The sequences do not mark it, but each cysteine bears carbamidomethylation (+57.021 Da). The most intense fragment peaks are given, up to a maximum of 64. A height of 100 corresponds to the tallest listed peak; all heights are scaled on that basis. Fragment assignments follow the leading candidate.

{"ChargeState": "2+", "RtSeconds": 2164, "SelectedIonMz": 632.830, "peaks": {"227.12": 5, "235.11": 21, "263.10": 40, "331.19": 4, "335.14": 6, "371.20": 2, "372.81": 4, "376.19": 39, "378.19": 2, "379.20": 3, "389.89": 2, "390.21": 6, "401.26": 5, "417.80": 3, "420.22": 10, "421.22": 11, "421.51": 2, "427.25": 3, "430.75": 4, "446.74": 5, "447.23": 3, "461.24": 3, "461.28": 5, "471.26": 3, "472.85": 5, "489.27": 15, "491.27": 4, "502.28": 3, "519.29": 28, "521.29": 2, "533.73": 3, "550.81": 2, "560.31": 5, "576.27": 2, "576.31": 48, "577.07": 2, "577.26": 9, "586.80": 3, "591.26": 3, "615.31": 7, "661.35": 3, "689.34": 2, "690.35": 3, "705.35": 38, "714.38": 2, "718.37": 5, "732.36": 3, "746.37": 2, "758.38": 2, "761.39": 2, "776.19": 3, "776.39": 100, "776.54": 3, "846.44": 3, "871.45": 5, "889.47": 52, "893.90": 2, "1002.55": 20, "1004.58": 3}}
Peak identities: a2 (235.11), b2 (263.10), b3 (376.19), y4 (420.22), int. LIAQ(+0.98) (427.25), a4 (461.28), b4-H2O (471.26), b4 (489.27), y5 (519.29), b5 (560.31), y6 (576.31), b6 (689.34), y7 (705.35), b7 (746.37), y8-H2O (758.38), y8 (776.39), y9 (889.47), y10 (1002.55)
Match: DFLIAQ(+0.98)GVSSAR
Estimated probability: 0.99
Theoretical neutral mass: 1263.6459 Da; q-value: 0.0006; From protein: Peptidoglycan-associated lipoprotein (pal, A0A0H3CC28); Observed mass: 1263.645 Da

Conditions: Sample: Caulobacter vibrioides NA1000. Caulobacter vibrioides strains with mutated or truncated PcoB (outer membrane copper transporter) and PcoA were compared by proteomics of periplasmic/outer membrane fractions. The study asks how the PcoB N-terminal domain affects PcoA and PcoB abundance and stability. Recorded for this sample: strain: NA1000; medium: PYE. Digestion protease: trypsin. Spectra from timsTOF Pro.